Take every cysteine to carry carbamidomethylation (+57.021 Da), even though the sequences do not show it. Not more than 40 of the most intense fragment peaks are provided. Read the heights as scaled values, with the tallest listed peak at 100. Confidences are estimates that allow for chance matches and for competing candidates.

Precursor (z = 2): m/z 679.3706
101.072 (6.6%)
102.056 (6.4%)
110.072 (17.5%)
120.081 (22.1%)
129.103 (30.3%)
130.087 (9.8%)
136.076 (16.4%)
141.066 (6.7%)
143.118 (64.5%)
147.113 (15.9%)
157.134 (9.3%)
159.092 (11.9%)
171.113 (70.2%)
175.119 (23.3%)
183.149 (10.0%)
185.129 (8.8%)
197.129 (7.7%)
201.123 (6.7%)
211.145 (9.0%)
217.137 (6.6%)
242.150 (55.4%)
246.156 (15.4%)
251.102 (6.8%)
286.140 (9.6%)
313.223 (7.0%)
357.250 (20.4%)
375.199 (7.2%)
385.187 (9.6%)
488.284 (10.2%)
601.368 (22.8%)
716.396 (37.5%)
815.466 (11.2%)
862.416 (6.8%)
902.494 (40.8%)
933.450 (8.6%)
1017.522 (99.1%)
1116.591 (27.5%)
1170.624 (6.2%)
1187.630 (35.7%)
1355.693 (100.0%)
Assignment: AVAVDSVDIIEAR, 99%
Modifications: none | Monoisotopic mass: 1356.7249 Da | Intensity explained: 60% | Backbone bonds with an ion: 11 of 12 | Protein match: Serine/threonine-protein phosphatase 4 regulatory subunit 4 (Tb11.02.2560, Q385S3) | Precursor neutral mass: 1356.727 Da | Residues the ladder does not order: A1-V2
Peak annotations: 1017.522 is y9 | 171.113 is b2 | 143.118 is a2 | 242.150 is b3 | 902.494 is y8 | 716.396 is y6 | 1187.630 is y11 | 1116.591 is y10 | 175.119 is y1 | 601.368 is y5 | 246.156 is y2 | 815.466 is y7 | 488.284 is y4 | 286.140 is int(AVD) | 375.199 is y3 | 102.056 is immonium E

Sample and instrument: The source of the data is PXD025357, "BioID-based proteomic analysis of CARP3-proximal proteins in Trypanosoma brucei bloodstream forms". The sample analysed here came from Trypanosoma brucei. Sample conditions: material: cells; time: bloodstream form. Protease: trypsin. The data come from Q Exactive. These are deconvoluted peaks, so an ion of higher charge, the precursor included, can appear at its 1+ m/z.